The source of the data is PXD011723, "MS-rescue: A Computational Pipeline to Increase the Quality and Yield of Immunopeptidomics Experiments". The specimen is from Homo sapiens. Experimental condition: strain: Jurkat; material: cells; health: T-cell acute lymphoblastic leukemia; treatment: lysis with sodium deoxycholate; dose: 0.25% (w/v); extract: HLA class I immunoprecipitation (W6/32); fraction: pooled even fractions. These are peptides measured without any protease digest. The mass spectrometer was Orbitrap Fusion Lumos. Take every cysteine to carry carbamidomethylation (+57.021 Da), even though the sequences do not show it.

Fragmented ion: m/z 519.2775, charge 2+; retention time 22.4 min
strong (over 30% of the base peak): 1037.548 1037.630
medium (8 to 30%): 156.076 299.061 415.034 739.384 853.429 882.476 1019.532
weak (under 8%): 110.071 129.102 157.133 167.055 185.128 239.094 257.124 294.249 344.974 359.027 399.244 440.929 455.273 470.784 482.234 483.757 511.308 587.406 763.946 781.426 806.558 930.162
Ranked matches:
#1 ALNPRTQTH (0.99)
Modified residues: none
Matched intensity: 57%
Measured neutral mass: 1036.540 Da
Residues the ladder does not order: P4-Q7
Fragment matches: 1037.548 (precursor) | 853.429 (y(7)) | 739.384 (y(6)) | 882.476 (b(8)) | 156.076 (y(1)) | 157.133 (a(2)) | 185.128 (b(2)) | 781.426 (b(7)) | 483.757 (y(8)^2+) | 257.124 (y(2)) | 110.071 (immonium H)